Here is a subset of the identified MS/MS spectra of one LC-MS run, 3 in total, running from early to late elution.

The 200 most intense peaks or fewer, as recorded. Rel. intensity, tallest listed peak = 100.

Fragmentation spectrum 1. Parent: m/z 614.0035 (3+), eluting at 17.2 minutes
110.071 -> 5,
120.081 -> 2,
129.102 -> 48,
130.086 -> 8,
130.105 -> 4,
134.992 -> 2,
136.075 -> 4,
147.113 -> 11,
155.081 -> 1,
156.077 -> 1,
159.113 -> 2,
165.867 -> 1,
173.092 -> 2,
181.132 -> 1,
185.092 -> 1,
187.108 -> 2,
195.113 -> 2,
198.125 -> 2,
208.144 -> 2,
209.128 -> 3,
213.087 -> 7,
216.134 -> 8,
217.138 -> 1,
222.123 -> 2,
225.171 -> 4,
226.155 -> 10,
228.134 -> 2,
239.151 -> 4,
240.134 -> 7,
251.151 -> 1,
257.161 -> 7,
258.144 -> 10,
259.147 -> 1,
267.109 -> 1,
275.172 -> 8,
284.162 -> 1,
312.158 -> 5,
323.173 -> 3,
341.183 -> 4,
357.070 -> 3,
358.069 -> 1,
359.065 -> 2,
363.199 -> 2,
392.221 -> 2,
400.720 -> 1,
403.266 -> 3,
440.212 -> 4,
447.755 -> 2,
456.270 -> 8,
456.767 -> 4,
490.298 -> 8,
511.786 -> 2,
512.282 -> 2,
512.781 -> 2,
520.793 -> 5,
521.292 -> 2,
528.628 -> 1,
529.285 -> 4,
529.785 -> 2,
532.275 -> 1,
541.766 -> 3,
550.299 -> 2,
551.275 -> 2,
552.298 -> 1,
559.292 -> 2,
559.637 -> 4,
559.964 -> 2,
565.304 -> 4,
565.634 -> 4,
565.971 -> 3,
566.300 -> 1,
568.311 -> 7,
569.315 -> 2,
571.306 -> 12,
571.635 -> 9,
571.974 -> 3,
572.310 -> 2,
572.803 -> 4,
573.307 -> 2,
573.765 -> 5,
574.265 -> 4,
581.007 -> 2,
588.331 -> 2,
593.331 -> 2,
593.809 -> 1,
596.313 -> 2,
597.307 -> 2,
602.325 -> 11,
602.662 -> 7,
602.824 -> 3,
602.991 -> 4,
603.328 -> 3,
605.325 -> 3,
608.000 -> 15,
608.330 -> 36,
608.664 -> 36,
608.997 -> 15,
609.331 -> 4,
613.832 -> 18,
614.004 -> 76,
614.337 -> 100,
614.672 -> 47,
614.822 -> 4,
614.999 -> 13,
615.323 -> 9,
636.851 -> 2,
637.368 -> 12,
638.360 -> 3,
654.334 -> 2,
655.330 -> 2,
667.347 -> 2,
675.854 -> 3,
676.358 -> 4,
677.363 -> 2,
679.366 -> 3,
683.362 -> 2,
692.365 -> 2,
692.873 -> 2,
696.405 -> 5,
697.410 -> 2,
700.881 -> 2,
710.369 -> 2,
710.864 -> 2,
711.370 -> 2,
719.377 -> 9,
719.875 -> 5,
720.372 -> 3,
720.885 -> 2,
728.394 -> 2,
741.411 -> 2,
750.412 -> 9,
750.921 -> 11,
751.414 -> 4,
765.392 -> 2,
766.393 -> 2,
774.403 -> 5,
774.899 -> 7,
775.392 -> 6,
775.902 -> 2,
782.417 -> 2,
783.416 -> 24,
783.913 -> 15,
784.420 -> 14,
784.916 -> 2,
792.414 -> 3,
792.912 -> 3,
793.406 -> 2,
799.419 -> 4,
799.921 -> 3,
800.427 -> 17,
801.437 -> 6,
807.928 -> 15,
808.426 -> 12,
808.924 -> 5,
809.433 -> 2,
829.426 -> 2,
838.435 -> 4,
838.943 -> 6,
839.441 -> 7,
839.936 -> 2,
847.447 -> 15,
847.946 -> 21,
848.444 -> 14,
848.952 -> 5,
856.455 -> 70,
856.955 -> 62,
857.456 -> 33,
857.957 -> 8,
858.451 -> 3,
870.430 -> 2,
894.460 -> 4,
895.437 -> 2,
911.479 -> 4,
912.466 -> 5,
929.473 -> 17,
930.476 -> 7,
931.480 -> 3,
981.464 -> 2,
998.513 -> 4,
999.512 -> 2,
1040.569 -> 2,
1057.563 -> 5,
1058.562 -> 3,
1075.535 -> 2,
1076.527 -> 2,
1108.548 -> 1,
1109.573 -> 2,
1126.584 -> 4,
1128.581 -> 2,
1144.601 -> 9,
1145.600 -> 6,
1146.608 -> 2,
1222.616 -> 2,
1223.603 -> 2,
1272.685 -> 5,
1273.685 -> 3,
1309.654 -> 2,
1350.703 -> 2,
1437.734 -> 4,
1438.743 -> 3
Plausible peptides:
  KPDVQKSKEYFSKQK | firm
Share of listed intensity explained: 80%; Bond coverage: 14 of 14; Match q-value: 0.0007; Species: Homo sapiens; Order not fixed by the main ion series: none
Matched peaks: 147.113 = y1, 275.172 = y2, 403.266 = y3, 490.298 = y4, 637.368 = y5, 800.427 = y6, 400.720 = y6(2+), 929.473 = y7, 1057.563 = y8, 529.285 = y8(2+), 1144.601 = y9, 572.803 = y9(2+), 1272.685 = y10, 636.851 = y10(2+), 700.881 = y11(2+), 750.412 = y12(2+), 807.928 = y13(2+), 856.455 = y14(2+), 571.306 = y14(3+), 226.155 = b2, 341.183 = b3, 568.311 = b5, 696.405 = b6, 392.221 = b7(2+), 456.270 = b8(2+), 1040.569 = b9, 520.793 = b9(2+), 602.325 = b10(2+), 1350.703 = b11, 675.854 = b11(2+), 1437.734 = b12, 719.377 = b12(2+), 783.416 = b13(2+), 847.447 = b14(2+), 129.102 = y1-H2O, 130.086 = y1-NH3, 257.161 = y2-H2O, 258.144 = y2-NH3, 782.417 = y6-H2O, 1126.584 = y9-H2O, 692.365 = y11-NH3(2+), 741.411 = y12-H2O(2+), 799.419 = y13-NH3(2+), 847.946 = y14-NH3(2+), 208.144 = b2-H2O, 209.128 = b2-NH3, 323.173 = b3-H2O, 550.299 = b5-H2O, 551.275 = b5-NH3, 447.755 = b8-NH3(2+), 511.786 = b9-H2O(2+), 593.809 = b10-NH3(2+), 667.347 = b11-NH3(2+), 710.369 = b12-H2O(2+), 774.403 = b13-H2O(2+), 774.899 = b13-NH3(2+), 838.435 = b14-H2O(2+), 838.943 = b14-NH3(2+), 608.000 = p-H2O(3+), 608.330 = p-NH3(3+), 614.004 = p(3+), 185.092 = PD-CO internal, 198.125 = KS-H2O internal, 213.087 = PD internal, 216.134 = KS internal, 228.134 = VQ internal, 312.158 = PDV internal, 440.212 = PDVQ internal, 120.081 = F immonium, 136.075 = Y immonium, 130.105 = y1-H2O iso1, 217.138 = KS internal iso1, 259.147 = y2-NH3 iso1, 521.292 = b9(2+) iso1, 529.785 = y8(2+) iso1, 569.315 = b5 iso1, 573.307 = y9(2+) iso1, 602.824 = b10(2+) iso1, 603.328 = b10(2+) iso2, 608.664 = p-NH3(3+) iso1, 608.997 = p-NH3(3+) iso2, 609.331 = p-NH3(3+) iso3, 614.337 = p(3+) iso1, 614.672 = p(3+) iso2, 676.358 = b11(2+) iso1, 692.873 = y11-NH3(2+) iso1, 697.410 = b6 iso1, 710.864 = b12-H2O(2+) iso1, 711.370 = b12-H2O(2+) iso2, 719.875 = b12(2+) iso1, 720.372 = b12(2+) iso2, 783.913 = b13(2+) iso1, 784.420 = b13(2+) iso2, 784.916 = b13(2+) iso3, 799.921 = y13-NH3(2+) iso1, 801.437 = y6 iso1, 808.426 = y13(2+) iso1, 808.924 = y13(2+) iso2, 839.441 = b14-NH3(2+) iso1, 839.936 = b14-NH3(2+) iso2, 848.444 = y14-NH3(2+) iso1, 848.952 = y14-NH3(2+) iso2, 856.955 = y14(2+) iso1, 857.456 = y14(2+) iso2, 857.957 = y14(2+) iso3, 930.476 = y7 iso1, 931.480 = y7 iso2, 1058.562 = y8 iso1, 1145.600 = y9 iso1, 1146.608 = y9 iso2, 1273.685 = y10 iso1, 1438.743 = b12 iso1

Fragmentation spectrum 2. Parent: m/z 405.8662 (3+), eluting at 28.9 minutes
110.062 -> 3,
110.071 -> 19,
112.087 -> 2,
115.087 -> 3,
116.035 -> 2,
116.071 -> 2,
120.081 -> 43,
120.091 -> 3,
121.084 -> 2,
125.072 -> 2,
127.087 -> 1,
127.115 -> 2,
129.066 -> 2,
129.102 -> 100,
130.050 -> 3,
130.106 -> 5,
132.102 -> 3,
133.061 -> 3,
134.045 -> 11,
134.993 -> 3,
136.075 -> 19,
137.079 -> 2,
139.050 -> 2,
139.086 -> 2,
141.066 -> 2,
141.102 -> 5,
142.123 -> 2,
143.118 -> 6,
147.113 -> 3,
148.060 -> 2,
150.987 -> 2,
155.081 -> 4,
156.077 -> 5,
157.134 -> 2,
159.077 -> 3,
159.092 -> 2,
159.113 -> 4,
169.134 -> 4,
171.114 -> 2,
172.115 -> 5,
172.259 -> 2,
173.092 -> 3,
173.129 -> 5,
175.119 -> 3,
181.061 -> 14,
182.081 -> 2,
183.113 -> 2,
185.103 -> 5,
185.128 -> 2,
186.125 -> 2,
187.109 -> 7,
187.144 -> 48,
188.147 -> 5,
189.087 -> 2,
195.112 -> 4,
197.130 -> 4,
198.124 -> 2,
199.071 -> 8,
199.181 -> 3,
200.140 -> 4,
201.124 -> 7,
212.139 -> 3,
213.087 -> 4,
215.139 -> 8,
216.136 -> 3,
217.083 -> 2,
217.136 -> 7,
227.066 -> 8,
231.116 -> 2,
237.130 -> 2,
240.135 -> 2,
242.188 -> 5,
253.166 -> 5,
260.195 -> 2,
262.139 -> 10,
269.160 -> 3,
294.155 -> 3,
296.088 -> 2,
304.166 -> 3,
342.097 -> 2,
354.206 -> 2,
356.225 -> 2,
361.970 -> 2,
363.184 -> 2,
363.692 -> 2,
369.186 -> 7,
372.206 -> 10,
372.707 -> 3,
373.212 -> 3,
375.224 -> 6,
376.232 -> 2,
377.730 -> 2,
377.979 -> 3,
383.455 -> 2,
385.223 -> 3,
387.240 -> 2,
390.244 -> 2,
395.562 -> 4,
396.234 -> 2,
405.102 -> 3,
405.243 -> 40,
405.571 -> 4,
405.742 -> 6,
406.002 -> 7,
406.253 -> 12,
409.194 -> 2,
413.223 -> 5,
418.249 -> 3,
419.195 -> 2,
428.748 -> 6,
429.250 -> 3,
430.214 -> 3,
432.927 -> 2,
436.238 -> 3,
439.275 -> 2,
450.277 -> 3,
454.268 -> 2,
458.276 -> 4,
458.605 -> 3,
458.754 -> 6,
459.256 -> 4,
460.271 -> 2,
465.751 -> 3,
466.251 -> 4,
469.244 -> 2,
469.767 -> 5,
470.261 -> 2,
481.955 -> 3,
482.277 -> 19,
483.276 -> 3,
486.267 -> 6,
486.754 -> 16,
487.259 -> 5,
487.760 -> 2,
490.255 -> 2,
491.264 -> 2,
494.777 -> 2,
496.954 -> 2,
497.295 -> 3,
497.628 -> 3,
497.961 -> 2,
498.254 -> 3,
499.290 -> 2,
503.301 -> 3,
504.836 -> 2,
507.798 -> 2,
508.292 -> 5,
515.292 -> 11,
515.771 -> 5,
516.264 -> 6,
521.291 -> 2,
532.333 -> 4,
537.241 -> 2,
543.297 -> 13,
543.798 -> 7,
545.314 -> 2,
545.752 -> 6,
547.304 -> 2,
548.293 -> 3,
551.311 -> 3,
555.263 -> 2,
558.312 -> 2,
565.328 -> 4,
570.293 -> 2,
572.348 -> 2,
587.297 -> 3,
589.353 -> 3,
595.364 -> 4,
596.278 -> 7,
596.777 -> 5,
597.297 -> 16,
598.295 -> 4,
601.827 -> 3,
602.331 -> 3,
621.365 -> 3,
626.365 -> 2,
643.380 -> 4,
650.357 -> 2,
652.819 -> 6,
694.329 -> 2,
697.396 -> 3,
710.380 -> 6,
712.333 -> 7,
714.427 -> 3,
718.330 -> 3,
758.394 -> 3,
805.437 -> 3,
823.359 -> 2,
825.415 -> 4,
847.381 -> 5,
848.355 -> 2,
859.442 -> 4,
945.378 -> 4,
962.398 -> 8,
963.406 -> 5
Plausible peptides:
  EDDIRPDIKD | good
Share of listed intensity explained: 8%; Bond coverage: 7 of 9; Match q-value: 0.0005; Species: Homo sapiens; Order not fixed by the main ion series: E1-D3
Matched peaks: 134.045 = y1, 262.139 = y2, 375.224 = y3, 490.255 = y4, 587.297 = y5, 294.155 = y5(2+), 372.206 = y6(2+), 428.748 = y7(2+), 116.035 = y1-H2O, 363.692 = y6-NH3(2+), 227.066 = b2-H2O, 342.097 = b3-H2O, 823.359 = b7-H2O, 217.083 = a2, 112.087 = R-NH3 immonium, 372.707 = y6(2+) iso1, 429.250 = y7(2+) iso1

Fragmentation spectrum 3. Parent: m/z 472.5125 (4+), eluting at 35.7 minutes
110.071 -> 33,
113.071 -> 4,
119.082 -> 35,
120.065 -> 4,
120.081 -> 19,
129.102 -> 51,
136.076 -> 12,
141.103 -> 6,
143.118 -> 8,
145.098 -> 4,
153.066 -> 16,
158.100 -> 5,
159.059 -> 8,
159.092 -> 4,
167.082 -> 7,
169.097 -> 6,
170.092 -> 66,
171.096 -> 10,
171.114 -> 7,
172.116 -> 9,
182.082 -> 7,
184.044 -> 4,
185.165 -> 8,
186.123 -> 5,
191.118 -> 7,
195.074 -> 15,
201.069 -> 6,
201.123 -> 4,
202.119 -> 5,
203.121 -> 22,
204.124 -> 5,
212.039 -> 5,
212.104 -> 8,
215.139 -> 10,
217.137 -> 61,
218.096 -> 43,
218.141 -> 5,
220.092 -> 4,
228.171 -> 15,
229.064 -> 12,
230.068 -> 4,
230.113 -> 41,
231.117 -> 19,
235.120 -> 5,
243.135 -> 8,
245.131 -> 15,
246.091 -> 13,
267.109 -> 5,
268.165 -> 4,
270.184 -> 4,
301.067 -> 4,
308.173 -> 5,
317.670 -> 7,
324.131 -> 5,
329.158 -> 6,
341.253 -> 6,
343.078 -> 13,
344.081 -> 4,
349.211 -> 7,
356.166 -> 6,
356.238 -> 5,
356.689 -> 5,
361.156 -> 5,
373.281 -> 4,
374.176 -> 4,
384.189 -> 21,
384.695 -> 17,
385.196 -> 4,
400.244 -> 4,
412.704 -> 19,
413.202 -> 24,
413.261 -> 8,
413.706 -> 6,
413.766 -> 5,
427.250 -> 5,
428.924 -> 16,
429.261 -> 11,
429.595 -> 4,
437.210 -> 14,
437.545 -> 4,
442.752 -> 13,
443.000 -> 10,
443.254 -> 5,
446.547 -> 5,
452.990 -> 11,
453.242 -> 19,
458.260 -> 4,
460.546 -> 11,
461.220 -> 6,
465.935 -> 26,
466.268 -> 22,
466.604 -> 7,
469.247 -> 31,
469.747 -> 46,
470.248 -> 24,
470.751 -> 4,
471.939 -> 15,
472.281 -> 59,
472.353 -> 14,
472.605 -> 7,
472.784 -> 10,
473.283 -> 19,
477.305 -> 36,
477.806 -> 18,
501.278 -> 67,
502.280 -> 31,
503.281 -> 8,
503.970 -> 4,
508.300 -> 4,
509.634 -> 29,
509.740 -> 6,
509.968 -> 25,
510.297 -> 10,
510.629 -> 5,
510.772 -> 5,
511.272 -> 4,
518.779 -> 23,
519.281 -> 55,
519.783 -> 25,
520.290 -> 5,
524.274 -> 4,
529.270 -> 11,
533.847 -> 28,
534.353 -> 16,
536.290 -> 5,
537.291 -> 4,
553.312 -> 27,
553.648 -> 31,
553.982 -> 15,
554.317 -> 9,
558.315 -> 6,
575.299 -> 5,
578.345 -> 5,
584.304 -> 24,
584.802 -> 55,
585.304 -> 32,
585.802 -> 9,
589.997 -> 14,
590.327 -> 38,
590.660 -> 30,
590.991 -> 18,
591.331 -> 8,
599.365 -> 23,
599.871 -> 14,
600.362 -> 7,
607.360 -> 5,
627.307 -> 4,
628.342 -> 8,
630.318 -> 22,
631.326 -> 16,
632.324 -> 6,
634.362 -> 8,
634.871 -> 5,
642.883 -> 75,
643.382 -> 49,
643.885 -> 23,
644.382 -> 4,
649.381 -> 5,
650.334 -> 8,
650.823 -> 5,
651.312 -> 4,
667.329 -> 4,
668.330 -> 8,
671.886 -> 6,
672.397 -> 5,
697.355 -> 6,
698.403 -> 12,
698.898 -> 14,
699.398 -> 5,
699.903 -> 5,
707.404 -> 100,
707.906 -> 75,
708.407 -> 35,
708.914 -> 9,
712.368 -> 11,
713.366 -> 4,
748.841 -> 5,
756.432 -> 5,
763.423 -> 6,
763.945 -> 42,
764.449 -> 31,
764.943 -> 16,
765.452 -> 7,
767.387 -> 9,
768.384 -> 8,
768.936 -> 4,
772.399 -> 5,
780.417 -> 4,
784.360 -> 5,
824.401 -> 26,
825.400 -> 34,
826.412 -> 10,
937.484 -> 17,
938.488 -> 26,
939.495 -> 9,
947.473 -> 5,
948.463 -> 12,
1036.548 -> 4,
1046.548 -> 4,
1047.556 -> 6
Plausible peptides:
  TQMLESMIKKPRPTRA | firm
Share of listed intensity explained: 30%; Bond coverage: 9 of 15; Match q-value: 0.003; Species: Homo sapiens; Order not fixed by the main ion series: T1-Q2, P11-A16
Matched peaks: 349.211 = y6(2+), 413.261 = y7(2+), 477.305 = y8(2+), 533.847 = y9(2+), 356.238 = y9(3+), 599.365 = y10(2+), 642.883 = y11(2+), 428.924 = y11(3+), 707.404 = y12(2+), 763.945 = y13(2+), 509.634 = y13(3+), 553.312 = y14(3+), 230.113 = b2, 361.156 = b3, 634.362 = y11-NH3(2+), 698.403 = y12-H2O(2+), 698.898 = y12-NH3(2+), 212.104 = b2-H2O, 202.119 = a2, 356.166 = MLE-H2O internal, 374.176 = MLE internal, 413.766 = y7(2+) iso1, 429.261 = y11(3+) iso1, 429.595 = y11(3+) iso2, 477.806 = y8(2+) iso1, 509.968 = y13(3+) iso1, 534.353 = y9(2+) iso1, 553.648 = y14(3+) iso1, 553.982 = y14(3+) iso2, 554.317 = y14(3+) iso3, 599.871 = y10(2+) iso1, 643.382 = y11(2+) iso1, 643.885 = y11(2+) iso2, 644.382 = y11(2+) iso3, 699.398 = y12-NH3(2+) iso1, 699.903 = y12-NH3(2+) iso2, 707.906 = y12(2+) iso1, 708.407 = y12(2+) iso2, 708.914 = y12(2+) iso3, 764.449 = y13(2+) iso1, 764.943 = y13(2+) iso2
Another precursor seems to contribute: NMMVLGHEPRQT (3+), giving 120.065 = y1, 246.091 = b2, 501.278 = y4, 630.318 = y5, 824.401 = y7, 937.484 = y8, 1036.548 = y9

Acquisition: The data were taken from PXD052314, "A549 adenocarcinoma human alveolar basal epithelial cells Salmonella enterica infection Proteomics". The study's record names Escherichia coli and Homo sapiens. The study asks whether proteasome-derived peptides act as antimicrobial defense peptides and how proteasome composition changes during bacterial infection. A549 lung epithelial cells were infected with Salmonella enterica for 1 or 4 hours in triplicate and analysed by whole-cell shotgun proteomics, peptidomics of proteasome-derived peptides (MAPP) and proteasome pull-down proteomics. The sample: strain: A549; material: cells. The peptides went into the measurement without being digested by a protease. The fragmentation method was HCD, and the measurements were made on Orbitrap Exploris 480.